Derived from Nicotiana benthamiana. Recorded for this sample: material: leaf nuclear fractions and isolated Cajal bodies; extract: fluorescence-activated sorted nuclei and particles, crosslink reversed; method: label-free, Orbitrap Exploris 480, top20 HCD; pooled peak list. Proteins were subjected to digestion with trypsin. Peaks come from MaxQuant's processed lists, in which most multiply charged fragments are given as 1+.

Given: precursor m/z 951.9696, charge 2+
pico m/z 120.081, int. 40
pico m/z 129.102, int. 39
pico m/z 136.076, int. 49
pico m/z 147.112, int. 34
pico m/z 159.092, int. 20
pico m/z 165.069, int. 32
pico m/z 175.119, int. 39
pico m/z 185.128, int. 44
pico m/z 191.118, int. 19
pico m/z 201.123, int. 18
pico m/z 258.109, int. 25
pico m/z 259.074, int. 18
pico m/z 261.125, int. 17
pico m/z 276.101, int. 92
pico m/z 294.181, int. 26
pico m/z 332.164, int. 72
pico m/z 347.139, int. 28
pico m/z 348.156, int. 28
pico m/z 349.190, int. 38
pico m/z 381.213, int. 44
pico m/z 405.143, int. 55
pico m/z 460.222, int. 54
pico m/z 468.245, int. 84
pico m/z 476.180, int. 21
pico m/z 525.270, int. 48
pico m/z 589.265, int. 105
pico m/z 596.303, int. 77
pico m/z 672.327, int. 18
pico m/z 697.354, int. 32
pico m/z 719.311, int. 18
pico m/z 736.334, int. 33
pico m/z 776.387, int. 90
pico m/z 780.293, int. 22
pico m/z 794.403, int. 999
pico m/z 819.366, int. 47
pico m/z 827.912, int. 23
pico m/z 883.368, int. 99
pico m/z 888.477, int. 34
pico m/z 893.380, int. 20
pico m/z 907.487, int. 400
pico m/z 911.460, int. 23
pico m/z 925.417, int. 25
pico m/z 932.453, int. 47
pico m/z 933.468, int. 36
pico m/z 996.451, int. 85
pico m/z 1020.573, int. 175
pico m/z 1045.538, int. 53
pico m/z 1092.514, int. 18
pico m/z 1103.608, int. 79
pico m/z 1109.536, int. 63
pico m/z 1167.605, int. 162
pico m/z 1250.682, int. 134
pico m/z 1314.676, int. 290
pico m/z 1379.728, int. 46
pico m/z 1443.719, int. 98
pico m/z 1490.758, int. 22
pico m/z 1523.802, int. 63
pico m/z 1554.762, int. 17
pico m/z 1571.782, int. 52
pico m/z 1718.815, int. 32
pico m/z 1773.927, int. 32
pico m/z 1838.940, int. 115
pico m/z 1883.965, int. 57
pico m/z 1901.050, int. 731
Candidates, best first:
1) LAM(+15.99)QEFM(+15.99)ILPTGASSFK	0.99
Modifications: oxidation on M3 and oxidation on M7
Calculated monoisotopic mass: 1901.9267 Da
Intensity explained: 73%
Peak annotations:
pico m/z 120.081, int. 40 <F immonium>
pico m/z 129.102, int. 39 <y_1-H2O>
pico m/z 136.076, int. 49 <n/a>
pico m/z 147.112, int. 34 <y_1>
pico m/z 159.092, int. 20 <n/a>
pico m/z 165.069, int. 32 <n/a>
pico m/z 175.119, int. 39 <n/a>
pico m/z 185.128, int. 44 <b_2>
pico m/z 191.118, int. 19 <n/a>
pico m/z 201.123, int. 18 <n/a>
pico m/z 258.109, int. 25 <int(QE)>
pico m/z 259.074, int. 18 <n/a>
pico m/z 261.125, int. 17 <int(M(+15.99)I)>
pico m/z 276.101, int. 92 <int(M(+15.99)Q)>
pico m/z 294.181, int. 26 <y_2>
pico m/z 332.164, int. 72 <b_3>
pico m/z 347.139, int. 28 <int(AM(+15.99)Q)>
pico m/z 348.156, int. 28 <n/a>
pico m/z 349.190, int. 38 <n/a>
pico m/z 381.213, int. 44 <y_3>
pico m/z 405.143, int. 55 <int(M(+15.99)QE)>
pico m/z 460.222, int. 54 <b_4>
pico m/z 468.245, int. 84 <y_4>
pico m/z 476.180, int. 21 <int(AM(+15.99)QE)>
pico m/z 525.270, int. 48 <b_5-CH4SO>
pico m/z 589.265, int. 105 <b_5>
pico m/z 596.303, int. 77 <y_6>
pico m/z 672.327, int. 18 <n/a>
pico m/z 697.354, int. 32 <y_7>
pico m/z 719.311, int. 18 <b_6-NH3>
pico m/z 736.334, int. 33 <b_6>
pico m/z 776.387, int. 90 <y_8-H2O>
pico m/z 780.293, int. 22 <n/a>
pico m/z 794.403, int. 999 <y_8>
pico m/z 819.366, int. 47 <b_7-CH4SO>
pico m/z 827.912, int. 23 <n/a>
pico m/z 883.368, int. 99 <b_7>
pico m/z 888.477, int. 34 <n/a>
pico m/z 893.380, int. 20 <n/a>
pico m/z 907.487, int. 400 <y_9>
pico m/z 911.460, int. 23 <n/a>
pico m/z 925.417, int. 25 <n/a>
pico m/z 932.453, int. 47 <b_8-CH4SO>
pico m/z 933.468, int. 36 <n/a>
pico m/z 996.451, int. 85 <b_8>
pico m/z 1020.573, int. 175 <y_10>
pico m/z 1045.538, int. 53 <b_9-CH4SO>
pico m/z 1092.514, int. 18 <b_9-NH3>
pico m/z 1103.608, int. 79 <y_11-CH4SO>
pico m/z 1109.536, int. 63 <b_9>
pico m/z 1167.605, int. 162 <y_11>
pico m/z 1250.682, int. 134 <y_12-CH4SO>
pico m/z 1314.676, int. 290 <y_12>
pico m/z 1379.728, int. 46 <y_13-CH4SO>
pico m/z 1443.719, int. 98 <y_13>
pico m/z 1490.758, int. 22 <n/a>
pico m/z 1523.802, int. 63 <n/a>
pico m/z 1554.762, int. 17 <y_14-NH3>
pico m/z 1571.782, int. 52 <y_14>
pico m/z 1718.815, int. 32 <y_15>
pico m/z 1773.927, int. 32 <n/a>
pico m/z 1838.940, int. 115 <n/a>
pico m/z 1883.965, int. 57 <n/a>
pico m/z 1901.050, int. 731 <n/a>